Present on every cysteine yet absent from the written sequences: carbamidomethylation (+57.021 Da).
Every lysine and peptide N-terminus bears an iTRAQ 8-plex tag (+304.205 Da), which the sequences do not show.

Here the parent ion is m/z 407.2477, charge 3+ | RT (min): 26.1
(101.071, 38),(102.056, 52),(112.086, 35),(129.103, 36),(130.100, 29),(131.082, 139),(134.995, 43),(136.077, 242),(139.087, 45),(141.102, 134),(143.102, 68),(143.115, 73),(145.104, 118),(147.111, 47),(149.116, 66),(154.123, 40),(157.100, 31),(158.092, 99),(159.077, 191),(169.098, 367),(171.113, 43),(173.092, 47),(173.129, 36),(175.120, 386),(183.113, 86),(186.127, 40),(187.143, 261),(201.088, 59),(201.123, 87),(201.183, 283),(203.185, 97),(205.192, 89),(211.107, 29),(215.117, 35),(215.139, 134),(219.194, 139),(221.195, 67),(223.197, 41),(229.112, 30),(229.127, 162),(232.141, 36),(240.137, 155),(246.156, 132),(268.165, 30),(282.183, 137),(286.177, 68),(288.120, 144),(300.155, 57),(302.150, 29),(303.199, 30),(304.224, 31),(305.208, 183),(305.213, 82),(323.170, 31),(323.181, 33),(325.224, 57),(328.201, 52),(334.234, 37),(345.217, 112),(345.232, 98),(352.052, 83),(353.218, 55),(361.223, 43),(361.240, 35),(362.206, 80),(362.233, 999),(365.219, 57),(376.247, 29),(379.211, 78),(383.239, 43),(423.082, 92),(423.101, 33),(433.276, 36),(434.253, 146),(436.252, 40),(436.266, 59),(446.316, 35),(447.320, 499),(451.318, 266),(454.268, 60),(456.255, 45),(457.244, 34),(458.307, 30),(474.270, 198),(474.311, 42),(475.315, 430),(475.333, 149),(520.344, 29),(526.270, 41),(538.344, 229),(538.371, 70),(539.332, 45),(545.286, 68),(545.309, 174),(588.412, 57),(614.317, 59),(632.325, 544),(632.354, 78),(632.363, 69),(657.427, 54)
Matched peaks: {"175.120": "y1 +R", "246.156": "y2 +A", "474.270": "y4 +EV", "545.309": "y5 +A", "632.325": "y6 +S", "362.233": "b1 +G", "475.315": "b2 +L", "588.412": "b3 +L", "158.092": "y1-17", "229.127": "y2-17", "328.201": "y3-17", "456.255": "y4-18", "457.244": "y4-17", "614.317": "y6-18", "657.427": "b4-18", "334.234": "a1", "447.320": "a2", "288.120": "SAE internal", "300.155": "AEV internal", "102.056": "immonium E", "112.086": "immonium R-17", "305.213": "tag ion"}
Match: GLLSAEVAR
Conf.: 0.99
Molecular formula: C46[13C]7H94N15[15N]O16
Share of listed intensity explained: 40%
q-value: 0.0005
From protein: Plectin (PYGM, A0ABI7VTX6)
Neutral mass: 1218.721 Da

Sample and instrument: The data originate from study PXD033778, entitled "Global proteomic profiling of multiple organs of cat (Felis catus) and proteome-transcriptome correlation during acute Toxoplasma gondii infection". Source organism: Felis catus. Sample conditions: time: 7 days post-infection. enzyme=trypsin. The peptides were measured on TripleTOF 5600.